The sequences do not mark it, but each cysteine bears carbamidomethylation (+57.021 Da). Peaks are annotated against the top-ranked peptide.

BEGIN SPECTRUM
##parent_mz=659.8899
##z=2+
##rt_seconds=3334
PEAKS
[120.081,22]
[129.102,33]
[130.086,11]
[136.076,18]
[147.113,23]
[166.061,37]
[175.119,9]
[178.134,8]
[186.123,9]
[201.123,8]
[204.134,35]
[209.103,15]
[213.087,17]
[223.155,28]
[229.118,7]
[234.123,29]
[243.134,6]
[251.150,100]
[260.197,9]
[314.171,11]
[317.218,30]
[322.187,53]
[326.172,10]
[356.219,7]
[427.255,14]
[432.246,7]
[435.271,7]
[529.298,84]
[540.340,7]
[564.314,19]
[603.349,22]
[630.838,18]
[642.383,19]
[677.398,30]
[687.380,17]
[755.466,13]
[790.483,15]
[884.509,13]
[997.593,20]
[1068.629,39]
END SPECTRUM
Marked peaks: 129.102 y1-18; 130.086 y1-17; 147.113 y1; 186.123 y2-18; 201.123 int(DI-28); 204.134 y2; 209.103 int(HA); 213.087 int(PD); 223.155 a2; 229.118 int(DI); 243.134 int(LE); 251.150 b2; 314.171 int(ALE); 317.218 y3; 322.187 b3; 326.172 int(LPD); 356.219 int(LEL); 427.255 int(ALEL); 432.246 y4; 435.271 b4; 529.298 y5; 564.314 b5; 603.349 y11^2+; 642.383 y6; 677.398 b6; 755.466 y7; 790.483 b7; 884.509 y8; 997.593 y9; 1068.629 y10
Peptide call: LHALELLPDIGK [confident, 99%]
Elemental formula: C61H103N15O17
Error: -0.3 ppm
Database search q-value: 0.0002
Order not fixed by the main ion series: none

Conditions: Sample conditions: organism: Metallosphaera javensis and Candidatus Micrarchaeota ARM-1; material: whole cells; treatment: co-culture with symbiont ARM-1. The proteins were cleaved with trypsin. Spectra were recorded on Orbitrap Exploris 480 using HCD fragmentation.